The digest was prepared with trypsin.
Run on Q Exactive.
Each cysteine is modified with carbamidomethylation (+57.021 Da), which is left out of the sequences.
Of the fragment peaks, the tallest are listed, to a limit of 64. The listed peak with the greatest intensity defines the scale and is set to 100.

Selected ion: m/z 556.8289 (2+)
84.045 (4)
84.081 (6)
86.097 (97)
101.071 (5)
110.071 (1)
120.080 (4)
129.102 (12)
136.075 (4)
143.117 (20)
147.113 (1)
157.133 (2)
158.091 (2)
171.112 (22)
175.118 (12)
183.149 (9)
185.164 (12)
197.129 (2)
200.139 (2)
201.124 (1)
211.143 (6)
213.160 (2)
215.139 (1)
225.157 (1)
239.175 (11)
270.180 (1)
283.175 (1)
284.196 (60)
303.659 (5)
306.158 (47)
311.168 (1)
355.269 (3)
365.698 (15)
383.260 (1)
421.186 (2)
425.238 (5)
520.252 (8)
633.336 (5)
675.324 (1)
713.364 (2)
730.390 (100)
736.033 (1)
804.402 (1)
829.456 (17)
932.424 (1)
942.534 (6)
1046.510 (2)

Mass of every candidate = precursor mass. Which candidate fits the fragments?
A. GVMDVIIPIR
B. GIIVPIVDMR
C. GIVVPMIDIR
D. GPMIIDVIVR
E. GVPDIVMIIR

The answer is B.

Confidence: firm, 99%
Peak identities: 730.390 (y6), 86.097 (imm L/I), 284.196 (b3), 306.158 (y2), 171.112 (b2), 143.117 (a2), 829.456 (y7), 365.698 (y6++), 185.164 (IV-CO internal), 175.118 (y1), 183.149 (PI-CO internal), 520.252 (y4), 211.143 (PI internal), 942.534 (y8), 425.238 (PIVD internal), 633.336 (y5), 355.269 (a4), 713.364 (y6-NH3), 421.186 (y3), 158.091 (y1-NH3), 213.160 (IV internal), 197.129 (VP internal), 383.260 (b4)